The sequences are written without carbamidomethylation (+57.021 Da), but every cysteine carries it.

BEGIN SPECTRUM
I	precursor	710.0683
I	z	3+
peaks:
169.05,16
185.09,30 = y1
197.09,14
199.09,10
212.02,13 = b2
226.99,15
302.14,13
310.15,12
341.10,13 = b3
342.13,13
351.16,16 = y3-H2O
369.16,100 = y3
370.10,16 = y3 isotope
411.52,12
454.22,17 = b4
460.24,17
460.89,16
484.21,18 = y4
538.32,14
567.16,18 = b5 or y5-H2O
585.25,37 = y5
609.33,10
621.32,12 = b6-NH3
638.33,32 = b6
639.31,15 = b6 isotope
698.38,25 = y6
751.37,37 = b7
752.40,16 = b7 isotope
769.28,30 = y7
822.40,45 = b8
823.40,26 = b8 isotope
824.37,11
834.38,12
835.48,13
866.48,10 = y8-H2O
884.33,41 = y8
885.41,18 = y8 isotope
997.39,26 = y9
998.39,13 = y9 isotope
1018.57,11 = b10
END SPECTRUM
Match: NPEILAIAPVLLDALTDPSR(+10)
Confidence in the match: 99%
Other candidates: none
Modifications: a heavy SILAC label on R20; Elemental formula: C89[13C]6H160N20[15N]4O30; Precursor error: +0.7 ppm; Protein match: Stalled ribosome sensor GCN1 (GCN1, Q92616); Taxon: Homo sapiens

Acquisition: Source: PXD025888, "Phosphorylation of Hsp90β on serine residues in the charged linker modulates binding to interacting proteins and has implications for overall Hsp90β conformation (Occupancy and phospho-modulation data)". This sample is of Homo sapiens origin. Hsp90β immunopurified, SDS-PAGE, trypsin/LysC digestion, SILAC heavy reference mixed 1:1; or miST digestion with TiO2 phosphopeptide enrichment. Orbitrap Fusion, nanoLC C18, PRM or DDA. The instrument in this experiment was Orbitrap Fusion. Fragment tolerance: 0.5 m/z.